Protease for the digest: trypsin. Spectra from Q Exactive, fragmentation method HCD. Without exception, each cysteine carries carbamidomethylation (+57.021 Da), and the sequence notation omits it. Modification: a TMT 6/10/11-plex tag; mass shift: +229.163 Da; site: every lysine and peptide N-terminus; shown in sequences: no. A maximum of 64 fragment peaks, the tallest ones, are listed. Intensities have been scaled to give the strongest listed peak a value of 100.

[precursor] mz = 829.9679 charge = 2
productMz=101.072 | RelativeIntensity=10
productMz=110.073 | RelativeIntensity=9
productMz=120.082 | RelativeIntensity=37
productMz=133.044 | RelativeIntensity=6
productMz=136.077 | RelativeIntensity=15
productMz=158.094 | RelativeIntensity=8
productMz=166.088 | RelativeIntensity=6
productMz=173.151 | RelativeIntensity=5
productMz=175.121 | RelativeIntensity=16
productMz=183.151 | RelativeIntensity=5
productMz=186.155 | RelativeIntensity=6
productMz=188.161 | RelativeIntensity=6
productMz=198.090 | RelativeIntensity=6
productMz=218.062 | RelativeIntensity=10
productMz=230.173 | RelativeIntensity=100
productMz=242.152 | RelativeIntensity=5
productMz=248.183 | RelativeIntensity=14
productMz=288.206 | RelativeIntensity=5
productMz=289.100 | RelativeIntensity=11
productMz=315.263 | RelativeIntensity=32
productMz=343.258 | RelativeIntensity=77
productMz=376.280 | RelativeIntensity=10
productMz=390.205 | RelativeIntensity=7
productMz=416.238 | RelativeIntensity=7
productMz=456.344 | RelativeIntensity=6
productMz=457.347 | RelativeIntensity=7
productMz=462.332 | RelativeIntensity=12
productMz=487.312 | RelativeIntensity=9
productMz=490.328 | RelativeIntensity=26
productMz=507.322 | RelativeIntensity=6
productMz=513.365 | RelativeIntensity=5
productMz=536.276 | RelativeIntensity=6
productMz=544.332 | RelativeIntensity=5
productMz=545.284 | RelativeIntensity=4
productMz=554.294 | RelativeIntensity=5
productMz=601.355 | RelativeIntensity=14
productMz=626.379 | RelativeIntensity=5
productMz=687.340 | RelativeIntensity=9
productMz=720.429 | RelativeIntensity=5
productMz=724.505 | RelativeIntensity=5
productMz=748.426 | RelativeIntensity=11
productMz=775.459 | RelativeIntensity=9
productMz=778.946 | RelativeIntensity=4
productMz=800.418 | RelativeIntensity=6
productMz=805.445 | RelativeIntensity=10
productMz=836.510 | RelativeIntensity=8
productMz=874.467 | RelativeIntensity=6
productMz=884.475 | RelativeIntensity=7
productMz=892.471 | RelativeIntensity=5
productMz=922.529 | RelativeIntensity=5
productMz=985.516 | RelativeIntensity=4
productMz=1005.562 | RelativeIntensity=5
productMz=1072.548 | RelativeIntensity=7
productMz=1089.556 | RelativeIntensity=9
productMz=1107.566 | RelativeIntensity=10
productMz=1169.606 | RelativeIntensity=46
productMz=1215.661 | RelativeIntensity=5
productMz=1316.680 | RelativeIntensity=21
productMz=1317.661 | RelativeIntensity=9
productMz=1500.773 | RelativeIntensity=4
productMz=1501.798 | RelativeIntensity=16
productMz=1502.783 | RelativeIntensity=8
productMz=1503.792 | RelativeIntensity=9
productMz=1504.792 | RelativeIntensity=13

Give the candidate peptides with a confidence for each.
1) LFPSTFYSAQLR (99%)

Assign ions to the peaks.
101.072,imm Q
120.082,imm F
136.077,imm Y
158.094,y1-NH3
175.121,y1
230.173,intact tag
242.152,int QL
288.206,y2
315.263,a1
343.258,b1
462.332,a2
487.312,y4
490.328,b2
775.459,b5
884.475,y7
922.529,b6
985.516,y8
1072.548,y9
1169.606,y10
1316.680,y11

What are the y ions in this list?
y1, y2, y4, y7, y8, y9, y10 and y11.